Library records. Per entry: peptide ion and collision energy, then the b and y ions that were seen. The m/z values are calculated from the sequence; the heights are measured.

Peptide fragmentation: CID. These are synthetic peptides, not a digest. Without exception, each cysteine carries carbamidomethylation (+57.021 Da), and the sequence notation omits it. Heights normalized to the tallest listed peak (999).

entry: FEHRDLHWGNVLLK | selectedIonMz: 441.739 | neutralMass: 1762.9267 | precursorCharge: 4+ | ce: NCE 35
idx,m/z,Intensity,ion
1,147.113,80,y1
2,187.144,30,y3 2+
3,236.678,20,y4 2+
4,260.197,120,y2
5,277.118,120,b2
6,285.643,40,b4 2+
7,312.488,60,b7 3+
8,322.211,10,y6 2+
9,322.855,10,y8 3+
10,343.156,110,b5 2+
11,373.281,260,y3
12,374.514,90,b8 3+
13,393.521,200,b9 3+
14,399.698,120,b6 2+
15,414.177,70,b3
16,415.250,210,y7 2+
17,431.535,240,b10 3+
18,450.926,60,y11 3+
19,464.558,10,b11 3+
20,468.228,410,b7 2+
21,472.349,70,y4
22,483.780,20,y8 2+
23,496.613,999,y12 3+
24,502.253,30,b12 3+
25,539.948,420,b13 3+
26,540.322,280,y9 2+
27,570.278,30,b4
28,586.392,100,y5
29,589.778,70,b9 2+
30,597.835,30,y10 2+
31,643.414,130,y6
32,646.800,569,b10 2+
33,685.305,20,b5
34,696.334,629,b11 2+
35,744.415,100,y12 2+
36,752.876,310,b12 2+
37,798.389,20,b6
38,829.493,60,y7

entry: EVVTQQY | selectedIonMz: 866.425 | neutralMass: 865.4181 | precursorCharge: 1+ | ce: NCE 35
idx,m/z,Intensity,ion
1,310.140,260,y2
2,328.187,80,b3
3,429.234,90,b4
4,438.198,170,y3
5,539.246,999,y4
6,557.293,500,b5
7,638.314,380,y5
8,685.352,969,b6
9,737.383,30,y6

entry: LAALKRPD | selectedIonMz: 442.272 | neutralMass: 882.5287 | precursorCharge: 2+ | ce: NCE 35
idx,m/z,Intensity,ion
1,134.045,80,y1
2,185.128,260,b2
3,231.098,100,y2
4,249.176,20,b5 2+
5,256.166,240,b3
6,258.150,20,y4 2+
7,314.692,80,y5 2+
8,327.227,70,b6 2+
9,350.211,999,y6 2+
10,369.250,80,b4
11,375.753,290,b7 2+
12,385.730,609,y7 2+
13,387.199,210,y3
14,497.345,20,b5
15,515.294,480,y4
16,628.378,230,y5
17,653.446,110,b6
18,699.415,340,y6
19,750.498,290,b7
20,770.452,80,y7

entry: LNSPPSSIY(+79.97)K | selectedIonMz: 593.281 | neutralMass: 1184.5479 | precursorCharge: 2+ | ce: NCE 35
idx,m/z,Intensity,ion
1,228.134,250,b2
2,315.166,300,b3
3,387.675,30,y6 2+
4,390.142,210,y2
5,412.219,20,b4
6,436.202,280,y7 2+
7,479.718,509,y8 2+
8,503.227,40,y3
9,509.272,30,b5
10,536.739,100,y9 2+
11,677.291,70,y5
12,683.336,20,b7
13,774.343,190,y6
14,796.420,80,b8
15,871.396,999,y7
16,958.428,529,y8
17,1039.450,40,b9
18,1072.471,10,y9

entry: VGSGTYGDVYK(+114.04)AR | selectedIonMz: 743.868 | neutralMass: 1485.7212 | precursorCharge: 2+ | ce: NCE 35
idx,m/z,Intensity,ion
1,244.129,10,b3
2,246.156,90,y2
3,301.151,10,b4
4,402.198,40,b5
5,461.741,10,y7 2+
6,488.294,330,y3
7,543.272,50,y8 2+
8,565.262,90,b6
9,593.796,70,y9 2+
10,621.293,10,b11 2+
11,622.283,120,b7
12,651.357,609,y4
13,656.812,280,b12 2+
14,665.823,360,y11 2+
15,694.334,260,y12 2+
16,750.426,270,y5
17,836.378,70,b9
18,865.453,240,y6
19,922.474,999,y7
20,999.442,50,b10
21,1085.537,559,y8
22,1186.585,90,y9
23,1241.580,110,b11
24,1243.607,30,y10
25,1312.617,70,b12

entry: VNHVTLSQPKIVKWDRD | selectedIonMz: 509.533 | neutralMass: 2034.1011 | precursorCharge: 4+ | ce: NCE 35
idx,m/z,Intensity,ion
1,214.119,10,b2
2,290.146,20,y2
3,296.130,40,y4 2+
4,332.692,20,b6 2+
5,351.178,40,b3
6,376.208,20,b7 2+
7,386.221,50,y9 3+
8,405.173,30,y3
9,439.594,20,b12 3+
10,440.238,20,b8 2+
11,450.246,30,b4
12,457.917,50,y11 3+
13,466.253,30,y7 2+
14,482.293,20,b13 3+
15,488.764,30,b9 2+
16,495.612,999,y12 3+
17,529.295,90,y13 3+
18,530.301,30,y8 2+
19,551.294,20,b5
20,552.812,20,b10 2+
21,562.318,150,y14 3+
22,578.827,160,y9 2+
23,591.252,120,y4
24,608.004,120,y15 3+
25,609.354,20,b11 2+
26,634.695,90,b16 3+
27,642.857,20,y10 2+
28,646.018,60,y16 3+
29,658.888,30,b12 2+
30,664.378,20,b6
31,686.373,120,y11 2+
32,719.347,10,y5
33,722.935,30,b13 2+
34,742.915,40,y12 2+
35,793.438,60,y13 2+
36,842.973,20,y14 2+

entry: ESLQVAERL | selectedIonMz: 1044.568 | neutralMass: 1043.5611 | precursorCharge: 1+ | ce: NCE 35
idx,m/z,Intensity,ion
1,417.246,10,y3
2,458.225,30,b4
3,488.283,20,y4
4,557.293,40,b5
5,587.351,40,y5
6,628.330,50,b6
7,715.410,50,y6
8,757.373,70,b7
9,828.494,80,y7
10,913.474,879,b8
11,915.526,999,y8

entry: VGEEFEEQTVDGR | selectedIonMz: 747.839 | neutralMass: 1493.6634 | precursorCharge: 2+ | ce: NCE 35
idx,m/z,Intensity,ion
1,232.140,330,y2
2,286.140,80,b3
3,347.167,619,y3
4,415.182,220,b4
5,446.236,300,y4
6,540.751,30,y9 2+
7,547.283,759,y5
8,562.251,160,b5
9,605.273,40,y10 2+
10,669.794,110,y11 2+
11,675.342,559,y6
12,691.293,300,b6
13,698.305,130,y12 2+
14,804.385,919,y7
15,820.336,170,b7
16,933.427,999,y8
17,948.395,260,b8
18,1049.442,130,b9
19,1080.496,819,y9
20,1148.511,150,b10
21,1209.538,200,y10
22,1263.538,250,b11
23,1320.559,20,b12
24,1338.581,20,y11
25,1395.602,40,y12

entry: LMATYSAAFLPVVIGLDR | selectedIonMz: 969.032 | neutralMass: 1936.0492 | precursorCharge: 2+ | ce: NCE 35
idx,m/z,Intensity,ion
1,460.251,90,y4
2,573.336,60,y5
3,580.280,30,b5
4,672.404,50,y6
5,738.349,50,b7
6,760.927,10,y14 2+
7,771.472,20,y7
8,809.386,70,b8
9,811.451,20,y15 2+
10,846.970,30,y16 2+
11,868.525,999,y8
12,912.490,20,y17 2+
13,956.455,130,b9
14,981.609,490,y9
15,1069.539,240,b10
16,1128.678,470,y10
17,1166.591,10,b11
18,1199.715,310,y11
19,1265.660,30,b12
20,1270.752,90,y12
21,1357.784,140,y13
22,1364.728,20,b13
23,1477.812,20,b14
24,1520.847,30,y14
25,1621.895,20,y15

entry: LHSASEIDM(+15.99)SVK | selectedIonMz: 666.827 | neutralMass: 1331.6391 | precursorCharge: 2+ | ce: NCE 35
idx,m/z,Intensity,ion
1,251.150,407,b2
2,333.213,23,y3
3,338.182,70,b3
4,409.219,35,b4
5,419.205,58,y7 2+
6,462.721,12,y8 2+
7,480.249,546,y4
8,496.251,35,b5
9,500.724,12,b9 2+
10,595.276,105,y5
11,610.285,430,y11 2+
12,625.294,256,b6
13,708.360,93,y6
14,738.378,70,b7
15,837.402,81,y7
16,853.405,93,b8
17,924.434,197,y8
18,995.471,244,y9
19,1000.440,46,b9
20,1082.503,999,y10
21,1186.541,46,b11

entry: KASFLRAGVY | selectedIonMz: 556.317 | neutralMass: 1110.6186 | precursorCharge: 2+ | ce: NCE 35
idx,m/z,Intensity,ion
1,182.081,110,y1
2,200.139,100,b2
3,281.150,30,y2
4,287.171,20,b3
5,352.216,20,b6 2+
6,409.208,30,y4
7,413.235,20,y7 2+
8,434.240,90,b4
9,547.324,50,b5
10,565.309,210,y5
11,678.393,280,y6
12,703.425,120,b6
13,774.462,40,b7
14,825.462,250,y7
15,831.484,50,b8
16,912.494,999,y8
17,930.552,190,b9
18,983.531,939,y9